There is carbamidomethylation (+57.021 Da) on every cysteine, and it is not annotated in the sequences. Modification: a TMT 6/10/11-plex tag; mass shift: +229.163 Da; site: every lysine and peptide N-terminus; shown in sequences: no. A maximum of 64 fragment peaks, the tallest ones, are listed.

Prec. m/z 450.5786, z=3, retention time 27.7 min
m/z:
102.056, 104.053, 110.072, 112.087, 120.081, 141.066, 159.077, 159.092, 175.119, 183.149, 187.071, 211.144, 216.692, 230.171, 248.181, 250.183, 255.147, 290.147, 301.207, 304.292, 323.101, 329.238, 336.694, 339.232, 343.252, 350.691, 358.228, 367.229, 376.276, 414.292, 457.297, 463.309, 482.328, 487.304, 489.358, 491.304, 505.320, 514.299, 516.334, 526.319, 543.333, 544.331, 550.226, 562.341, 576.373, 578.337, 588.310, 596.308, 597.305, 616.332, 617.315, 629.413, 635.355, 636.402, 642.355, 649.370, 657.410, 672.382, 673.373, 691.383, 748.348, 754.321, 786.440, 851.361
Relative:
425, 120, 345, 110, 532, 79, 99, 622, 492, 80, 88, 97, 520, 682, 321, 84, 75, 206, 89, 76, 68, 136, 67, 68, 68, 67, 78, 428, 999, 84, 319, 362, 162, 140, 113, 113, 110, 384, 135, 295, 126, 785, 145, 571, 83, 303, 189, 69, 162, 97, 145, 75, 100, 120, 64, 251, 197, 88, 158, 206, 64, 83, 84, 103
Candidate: LRPGFMEDR (prob. 99%)
Formula: C56[13C]4H97N16[15N]O16S | Calculated monoisotopic mass: 1348.7124 Da | Error: +1.1 ppm | Matched intensity: 26% | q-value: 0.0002 | Precursor neutral mass: 1348.714 Da
Marked peaks: y1 = 175.119 | y2 = 290.147 | y4 = 550.226 | y6 = 754.321 | y7 = 851.361 | b1 = 343.252 | b2 2+ = 250.183 | b8 2+ = 588.310 | b2-NH3 = 482.328 | b4-NH3 = 636.402 | imm E = 102.056 | imm M = 104.053 | imm R-NH3 = 112.087 | imm F = 120.081 | whole tag = 230.171

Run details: The material is from Rattus norvegicus. Sample details: material: adenohypophysis; multiplexed conditions: negative control and GnRH (gonadorelin) treated. Digestion enzyme: trypsin. The mass spectrometer used was Q Exactive HF, with HCD as the fragmentation method.